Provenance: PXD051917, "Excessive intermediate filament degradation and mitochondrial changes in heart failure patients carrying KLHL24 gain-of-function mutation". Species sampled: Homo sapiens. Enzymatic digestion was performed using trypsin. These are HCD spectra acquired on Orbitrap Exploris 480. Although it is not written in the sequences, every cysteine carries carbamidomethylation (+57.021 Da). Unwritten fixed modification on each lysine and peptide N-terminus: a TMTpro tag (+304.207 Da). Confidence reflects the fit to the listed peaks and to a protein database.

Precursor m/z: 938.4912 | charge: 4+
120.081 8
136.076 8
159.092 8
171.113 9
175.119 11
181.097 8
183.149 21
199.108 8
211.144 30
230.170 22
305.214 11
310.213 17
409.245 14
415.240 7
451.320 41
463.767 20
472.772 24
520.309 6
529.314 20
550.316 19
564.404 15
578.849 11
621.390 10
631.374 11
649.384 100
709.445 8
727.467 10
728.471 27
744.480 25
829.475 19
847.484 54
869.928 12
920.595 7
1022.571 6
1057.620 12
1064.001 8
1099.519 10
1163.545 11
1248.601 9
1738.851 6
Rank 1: SGTVPTPLVVGLGAACEVAQQEMEYDHKR (probable)
PTMs: only the fixed ones
Elemental formula: C150[13C]14H266N40[15N]4O51S2
Calculated mass: 3749.9366 Da
Share of listed intensity explained: 66%
Cleavages seen: 12 of 28
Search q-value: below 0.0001
Protein's organism: Homo sapiens
Ions assigned: [(175.119, "y1"), (744.480, "y3"), (1022.571, "y5"), (1738.851, "y11"), (869.928, "y11++"), (1064.001, "y14++"), (1099.519, "y15++"), (1163.545, "y17++"), (1248.601, "y19++"), (550.316, "b3"), (649.384, "b4"), (847.484, "b6"), (1057.620, "b8"), (631.374, "b4-H2O"), (829.475, "b6-H2O"), (621.390, "a4"), (171.113, "int(GL)"), (181.097, "int(PT-H2O)"), (183.149, "int(PL-CO)"), (199.108, "int(PT)"), (211.144, "int(PL)"), (310.213, "int(PLV)"), (409.245, "int(PTPL)"), (136.076, "imm. Y"), (305.214, "intact tag")]